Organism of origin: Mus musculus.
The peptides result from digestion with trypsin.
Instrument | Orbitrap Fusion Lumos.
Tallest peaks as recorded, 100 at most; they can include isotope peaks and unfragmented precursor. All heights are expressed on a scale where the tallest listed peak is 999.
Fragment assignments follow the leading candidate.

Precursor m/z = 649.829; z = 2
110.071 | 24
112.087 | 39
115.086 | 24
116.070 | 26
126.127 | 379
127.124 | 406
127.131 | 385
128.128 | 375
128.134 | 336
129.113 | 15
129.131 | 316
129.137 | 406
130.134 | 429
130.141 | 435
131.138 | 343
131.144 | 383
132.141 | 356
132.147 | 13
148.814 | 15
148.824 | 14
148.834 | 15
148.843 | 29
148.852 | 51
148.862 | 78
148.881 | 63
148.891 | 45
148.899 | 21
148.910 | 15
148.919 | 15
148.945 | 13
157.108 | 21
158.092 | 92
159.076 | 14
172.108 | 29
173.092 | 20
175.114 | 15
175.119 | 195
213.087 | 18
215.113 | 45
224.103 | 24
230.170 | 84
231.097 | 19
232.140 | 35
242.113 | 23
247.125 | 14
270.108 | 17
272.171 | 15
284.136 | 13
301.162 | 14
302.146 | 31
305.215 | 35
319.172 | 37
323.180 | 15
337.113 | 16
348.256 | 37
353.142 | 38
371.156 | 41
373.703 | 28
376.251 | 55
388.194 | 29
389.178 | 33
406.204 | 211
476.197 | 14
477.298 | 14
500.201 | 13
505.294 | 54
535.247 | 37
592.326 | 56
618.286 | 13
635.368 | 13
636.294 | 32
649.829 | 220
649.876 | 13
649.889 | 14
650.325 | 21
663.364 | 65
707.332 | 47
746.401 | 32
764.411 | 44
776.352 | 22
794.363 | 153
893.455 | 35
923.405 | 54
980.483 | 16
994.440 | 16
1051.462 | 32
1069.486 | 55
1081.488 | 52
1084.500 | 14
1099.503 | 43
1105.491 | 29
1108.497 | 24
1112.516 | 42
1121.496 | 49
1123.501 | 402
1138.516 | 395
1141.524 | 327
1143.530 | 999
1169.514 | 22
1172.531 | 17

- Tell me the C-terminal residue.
  That is arginine (R).

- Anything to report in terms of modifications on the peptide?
  Yes. Reportable: a TMTpro tag on the N-terminus.

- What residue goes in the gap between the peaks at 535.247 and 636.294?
  Observed 101.047, residue mass 101.048, matched to threonine (T).

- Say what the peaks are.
  175.119  y1
232.140  y2
319.172  y3
406.204  y4
535.247  y5
636.294  y6
707.332  y7
794.363  y8
923.405  y9
376.251  b1
505.294  b2
592.326  b3
663.364  b4
764.411  b5
893.455  b6
980.483  b7
157.108  y1-H2O
158.092  y1-NH3
215.113  y2-NH3
301.162  y3-H2O
302.146  y3-NH3
388.194  y4-H2O
389.178  y4-NH3
618.286  y6-H2O
776.352  y8-H2O
746.401  b5-H2O
348.256  a1
477.298  a2
635.368  a4
649.829  prec 2+
112.087  imm R-NH3
129.113  imm R
305.215  intact tag
126.127  reporter
127.124  reporter
127.131  reporter
128.128  reporter
128.134  reporter
129.131  reporter
129.137  reporter
130.134  reporter
130.141  reporter
131.138  reporter
131.144  reporter
132.141  reporter
132.147  reporter
650.325  prec 2+ iso1

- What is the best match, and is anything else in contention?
  [+304.2071]-AESATESSGR
Confidence in the match: very strong, 99%

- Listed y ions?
  y1, y2, y3, y4, y5, y6, y7, y8 and y9.

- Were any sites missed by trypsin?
  No missed sites.

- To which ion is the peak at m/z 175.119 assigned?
  The peak at m/z 175.119 is assigned to y1, which represents the last residue (R), charge 1+.